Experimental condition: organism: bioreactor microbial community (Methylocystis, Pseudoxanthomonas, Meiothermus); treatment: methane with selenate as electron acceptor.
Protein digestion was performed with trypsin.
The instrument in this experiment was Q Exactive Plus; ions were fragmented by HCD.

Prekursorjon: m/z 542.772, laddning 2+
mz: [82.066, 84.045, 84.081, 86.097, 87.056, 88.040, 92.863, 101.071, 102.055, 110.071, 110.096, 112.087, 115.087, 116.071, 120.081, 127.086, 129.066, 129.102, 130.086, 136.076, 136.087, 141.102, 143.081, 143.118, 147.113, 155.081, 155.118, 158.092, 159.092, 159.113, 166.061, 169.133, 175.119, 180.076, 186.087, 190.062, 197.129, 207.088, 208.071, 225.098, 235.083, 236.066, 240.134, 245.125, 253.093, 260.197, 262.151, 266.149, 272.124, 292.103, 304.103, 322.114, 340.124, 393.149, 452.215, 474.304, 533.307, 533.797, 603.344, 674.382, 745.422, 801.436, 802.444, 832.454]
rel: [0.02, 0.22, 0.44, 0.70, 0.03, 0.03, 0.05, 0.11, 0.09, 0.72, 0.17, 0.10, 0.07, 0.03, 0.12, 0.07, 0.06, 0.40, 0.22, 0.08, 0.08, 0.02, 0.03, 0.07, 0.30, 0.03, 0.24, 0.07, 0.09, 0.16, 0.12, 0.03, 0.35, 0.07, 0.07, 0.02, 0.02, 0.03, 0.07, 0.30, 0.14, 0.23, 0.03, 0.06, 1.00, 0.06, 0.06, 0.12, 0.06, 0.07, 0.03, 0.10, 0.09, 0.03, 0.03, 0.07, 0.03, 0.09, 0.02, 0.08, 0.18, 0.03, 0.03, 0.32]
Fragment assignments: y(1) at 175.119, y(2) at 262.151, y(4) at 474.304, y(5) at 603.344, y(6) at 674.382, y(7) at 745.422, y(8) at 832.454, b(2) at 253.093, b(3) at 340.124, y(1)-NH3 at 158.092, y(2)-NH3 at 245.125, b(2)-H2O at 235.083, b(3)-H2O at 322.114, b(4)-H2O at 393.149, a(1) at 88.040, a(2) at 225.098, AA-CO internal at 115.087, AA internal at 143.081, AAE internal at 272.124, imm(E-H2O) at 84.045, imm(L/I) at 86.097, imm(E) at 102.055, imm(H) at 110.071, imm(R-NH3) at 112.087
Sequences that fit:
1. DHSAAELVSR, 99%
PTMs: none; Share of listed intensity explained: 55%; Cleavages seen: 7 of 9; Residues whose order the peaks leave open: D1-H2, L7-V8